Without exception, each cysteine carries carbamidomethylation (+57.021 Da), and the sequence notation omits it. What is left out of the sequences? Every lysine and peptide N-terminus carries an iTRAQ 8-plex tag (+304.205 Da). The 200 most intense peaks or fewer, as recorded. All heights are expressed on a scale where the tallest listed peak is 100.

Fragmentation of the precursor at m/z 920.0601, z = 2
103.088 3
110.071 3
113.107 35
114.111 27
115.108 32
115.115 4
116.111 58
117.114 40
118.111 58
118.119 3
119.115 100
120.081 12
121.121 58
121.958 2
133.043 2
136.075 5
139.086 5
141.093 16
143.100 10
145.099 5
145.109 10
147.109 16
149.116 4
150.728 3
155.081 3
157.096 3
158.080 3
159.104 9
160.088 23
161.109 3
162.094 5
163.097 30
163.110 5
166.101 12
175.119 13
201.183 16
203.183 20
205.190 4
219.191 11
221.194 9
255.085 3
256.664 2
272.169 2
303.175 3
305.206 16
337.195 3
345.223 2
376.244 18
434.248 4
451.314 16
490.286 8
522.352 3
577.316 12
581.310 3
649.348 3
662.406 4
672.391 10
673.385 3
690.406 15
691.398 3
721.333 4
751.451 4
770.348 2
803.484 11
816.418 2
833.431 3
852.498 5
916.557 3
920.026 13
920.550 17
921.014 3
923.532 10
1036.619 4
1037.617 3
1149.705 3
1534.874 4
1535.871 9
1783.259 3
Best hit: ANSIIIATGATAK
Conf.: secure, 99%
Modifications: only the fixed ones
Formula: C67[13C]14H143N21[15N]2O24
Matched intensity: 61%
Bonds covered: 10 of 12
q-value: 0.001
From protein: Thioredoxin reductase (MAE_52800, B0JY64)
Protein positions: 107-119
Species: Microcystis aeruginosa
Precursor neutral mass: 1838.106 Da
Order not shown by the fragments: G9-T11
Fragment matches:
y1+: 451.314
y2+: 522.352
y5+: 751.451
y6+: 852.498
y7+: 923.532
y8+: 1036.619
y9+: 1149.705
b1+: 376.244
b2+: 490.286
b3+: 577.316
b4+: 690.406
b5+: 803.484
b6+: 916.557
b4-H2O+: 672.391
b4-NH3+: 673.385
a4+: 662.406
whole tag: 305.206
reporter: 113.107
reporter: 114.111
reporter: 115.108
reporter: 115.115
reporter: 116.111
reporter: 117.114
reporter: 118.111
reporter: 118.119
reporter: 119.115
reporter: 121.121
y8+ M+1: 1037.617

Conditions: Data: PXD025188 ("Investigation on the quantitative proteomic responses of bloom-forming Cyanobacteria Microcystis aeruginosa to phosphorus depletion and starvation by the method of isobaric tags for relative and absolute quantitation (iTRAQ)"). The origin of the sample is Microcystis aeruginosa. Sample conditions: strain: FACHB-905; material: cells; medium: BG-11 with varied phosphorus; time: 7 days; mixed conditions: phosphorus 5.4 mg/L (2 replicates), 0.054 mg/L (3 replicates), 0 mg/L (3 replicates); fraction: SCX fraction 10. Digestion protease: trypsin. Acquisition: HCD on Q Exactive HF.